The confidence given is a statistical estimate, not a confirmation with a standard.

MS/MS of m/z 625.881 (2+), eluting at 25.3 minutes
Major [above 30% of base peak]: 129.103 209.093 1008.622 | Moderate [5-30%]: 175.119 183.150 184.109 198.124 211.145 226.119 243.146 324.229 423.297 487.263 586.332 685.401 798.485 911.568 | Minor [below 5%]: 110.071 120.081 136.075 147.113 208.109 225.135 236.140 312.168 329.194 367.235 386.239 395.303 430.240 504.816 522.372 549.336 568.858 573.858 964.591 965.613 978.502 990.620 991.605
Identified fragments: y1+ at 175.119 | int PI-CO at 183.150 | int PI at 211.145 | b2-H2O+ at 225.135 | b2-NH3+ at 226.119 | b2+ at 243.146 | y3-NH3+ at 312.168 | int PII at 324.229 | y3+ at 329.194 | int PIIV at 423.297 | y4+ at 430.240 | y5+ at 487.263 | y10++ at 504.816 | b5-NH3+ at 549.336 | y11++ at 568.858 | y6+ at 586.332 | y7+ at 685.401 | y8+ at 798.485 | y9+ at 911.568 | y10-H2O+ at 990.620 | y10+ at 1008.622
Candidates, best first:
1. NKPIIVVGTPGR, probability 99%
Chemical formula: C56H99N17O15
Theoretical neutral mass: 1249.7507 Da
Explained intensity: 69%
Neutral mass: 1249.747 Da
Order not shown by the fragments: P10-G11

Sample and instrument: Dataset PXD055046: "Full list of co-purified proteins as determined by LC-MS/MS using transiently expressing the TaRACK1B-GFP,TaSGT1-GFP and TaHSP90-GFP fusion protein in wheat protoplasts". The origin of the sample is Triticum aestivum. Experimental condition: material: protoplasts; genotype: transient expression of TaSGT1-GFP; treatment: bait TaSGT1-GFP; time: 16 h after transfection; extract: immunoprecipitation eluate. The protease here was trypsin. Fragmentation technique: HCD.